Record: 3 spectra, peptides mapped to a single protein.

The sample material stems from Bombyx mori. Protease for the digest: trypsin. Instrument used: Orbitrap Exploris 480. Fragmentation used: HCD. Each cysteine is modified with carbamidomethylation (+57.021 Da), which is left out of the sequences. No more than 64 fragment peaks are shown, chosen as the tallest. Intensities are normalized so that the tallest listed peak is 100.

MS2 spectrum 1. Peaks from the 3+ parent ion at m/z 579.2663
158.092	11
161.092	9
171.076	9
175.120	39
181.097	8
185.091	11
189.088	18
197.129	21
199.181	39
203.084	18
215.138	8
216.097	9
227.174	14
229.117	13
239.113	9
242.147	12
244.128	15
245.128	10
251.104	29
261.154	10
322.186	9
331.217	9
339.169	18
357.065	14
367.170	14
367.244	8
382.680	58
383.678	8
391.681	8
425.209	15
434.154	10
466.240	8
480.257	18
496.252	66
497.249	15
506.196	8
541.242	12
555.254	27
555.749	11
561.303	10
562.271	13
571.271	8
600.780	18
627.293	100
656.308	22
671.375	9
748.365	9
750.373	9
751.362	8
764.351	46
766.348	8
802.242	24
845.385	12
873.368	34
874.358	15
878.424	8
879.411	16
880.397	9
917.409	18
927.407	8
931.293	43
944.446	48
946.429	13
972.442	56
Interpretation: RPICECGVHMAYSR
How sure: high, 99%
Lower-ranked matches: none
Identified fragments: 175.120 y1 +R, 425.209 y3 +YS, 496.252 y4 +A, 627.293 y5 +M, 764.351 y6 +H, 382.680 y6^2, 367.244 b3 +RPI, 873.368 b7, 972.442 b8 +V, 555.254 b9^2 +H, 158.092 y1-17, 245.128 y2-17, 944.446 a8, 203.084 int MA, 251.104 int YS

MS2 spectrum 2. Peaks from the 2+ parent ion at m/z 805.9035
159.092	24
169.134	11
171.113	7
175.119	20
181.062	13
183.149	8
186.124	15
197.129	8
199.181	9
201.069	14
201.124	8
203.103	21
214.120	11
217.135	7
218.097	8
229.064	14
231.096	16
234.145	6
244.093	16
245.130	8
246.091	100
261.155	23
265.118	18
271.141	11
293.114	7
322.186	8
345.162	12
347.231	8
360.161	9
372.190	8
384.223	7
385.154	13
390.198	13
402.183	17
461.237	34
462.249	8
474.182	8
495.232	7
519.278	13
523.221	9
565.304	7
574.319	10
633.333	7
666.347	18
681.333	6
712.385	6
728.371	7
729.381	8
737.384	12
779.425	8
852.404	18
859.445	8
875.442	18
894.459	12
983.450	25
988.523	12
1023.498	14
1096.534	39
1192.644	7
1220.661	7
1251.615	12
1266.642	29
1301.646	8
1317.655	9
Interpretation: MNVGILMDYIAENK
How sure: high, 99%
Lower-ranked matches: none
Identified fragments: 261.155 y2 +NK, 390.198 y3 +E, 461.237 y4 +A, 574.319 y5 +I, 737.384 y6 +Y, 852.404 y7 +D, 983.450 y8 +M, 1096.534 y9 +L, 1266.642 y11 +GI, 246.091 b2 +MN, 345.162 b3 +V, 402.183 b4 +G, 372.190 y3-18, 229.064 b2-17, 385.154 b4-17, 218.097 a2, 171.113 int GI, 186.124 int NV-28, 214.120 int NV, 217.135 int LM-28, 244.093 int EN, 245.130 int LM, 271.141 int NVG, 360.161 int LMD, 384.223 int NVGI, 523.221 int LMDY

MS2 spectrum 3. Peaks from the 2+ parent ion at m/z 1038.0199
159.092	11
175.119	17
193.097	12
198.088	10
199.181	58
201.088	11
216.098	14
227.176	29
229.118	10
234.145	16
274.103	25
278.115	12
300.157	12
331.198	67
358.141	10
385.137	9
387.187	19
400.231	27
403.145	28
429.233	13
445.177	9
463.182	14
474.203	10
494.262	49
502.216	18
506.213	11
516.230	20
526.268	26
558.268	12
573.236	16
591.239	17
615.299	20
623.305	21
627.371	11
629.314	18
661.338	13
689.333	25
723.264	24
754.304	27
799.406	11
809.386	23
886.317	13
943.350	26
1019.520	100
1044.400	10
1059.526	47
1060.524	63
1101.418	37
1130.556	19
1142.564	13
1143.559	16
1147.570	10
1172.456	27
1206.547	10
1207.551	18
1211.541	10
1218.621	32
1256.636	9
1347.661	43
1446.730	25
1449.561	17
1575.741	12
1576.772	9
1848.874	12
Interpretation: LISDAEVEAQPLWEYPSK
How sure: high, 99%
Lower-ranked matches: none
Identified fragments: 234.145 y2 +SK, 331.198 y3 +P, 494.262 y4 +Y, 623.305 y5 +E, 809.386 y6 +W, 1019.520 y8 +PL, 1147.570 y9 +Q, 1218.621 y10 +A, 1347.661 y11 +E, 1446.730 y12 +V, 1848.874 y16, 227.176 b2 +LI, 429.233 b4 +SD, 629.314 b6 +AE, 1130.556 y9-17, 199.181 a2, 201.088 int AE, 229.118 int EV, 274.103 int SDA, 300.157 int AEV, 387.187 int ISDA, 403.145 int SDAE, 526.268 int PLWE, 689.333 int PLWEY, 159.092 imm. W

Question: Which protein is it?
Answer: Protein arginine N-methyltransferase domain-containing protein (A0A8R2APN2).

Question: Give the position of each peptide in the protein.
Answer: RPICECGVHMAYSR (445-458), MNVGILMDYIAENK (516-529), LISDAEVEAQPLWEYPSK (629-646).

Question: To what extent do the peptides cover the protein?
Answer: 46 of 765 amino acid residues (6%).